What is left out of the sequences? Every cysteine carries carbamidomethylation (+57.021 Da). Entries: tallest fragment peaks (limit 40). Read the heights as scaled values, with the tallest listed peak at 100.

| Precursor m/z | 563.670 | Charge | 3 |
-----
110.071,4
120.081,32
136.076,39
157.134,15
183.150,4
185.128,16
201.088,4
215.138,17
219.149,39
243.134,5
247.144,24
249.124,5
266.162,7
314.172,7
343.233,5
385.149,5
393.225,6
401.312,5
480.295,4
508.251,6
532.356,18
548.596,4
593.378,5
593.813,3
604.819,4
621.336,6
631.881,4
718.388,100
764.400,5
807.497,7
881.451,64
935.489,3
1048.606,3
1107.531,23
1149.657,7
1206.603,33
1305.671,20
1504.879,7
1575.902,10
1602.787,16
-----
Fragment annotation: 110.071 (imm H) | 157.134 (a2) | 185.128 (b2) | 215.138 (y2) | 314.172 (b3) | 343.233 (y3) | 480.295 (y4) | 593.378 (y5) | 631.881 (y11(2+)) | 807.497 (y7) | 1149.657 (y10) | 1504.879 (y13) | 1575.902 (y14)
Leading candidate: IAELLENVTLIHKPV (99%)
Elemental formula: C78H133N19O22
Cleavages seen: 10 of 14
Protein match: Ubiquitin carboxyl-terminal hydrolase 10 (USP10, Q14694)
Protein positions: 396-410
Protein's organism: Homo sapiens
Precursor neutral mass: 1687.988 Da
Peptide ends: one end was not made by the enzyme

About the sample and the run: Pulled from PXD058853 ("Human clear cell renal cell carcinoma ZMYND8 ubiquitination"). Sampled organism(s): Homo sapiens. Experimental condition: strain: HEK293T; material: cell lysate immunoprecipitate; genotype: overexpression of tagged ZMYND8, ubiquitin and SPOP. Digestion was done with trypsin. Acquisition was done on LTQ Orbitrap Elite. Fragment peaks have been charge-reduced to 1+ wherever their charge could be determined.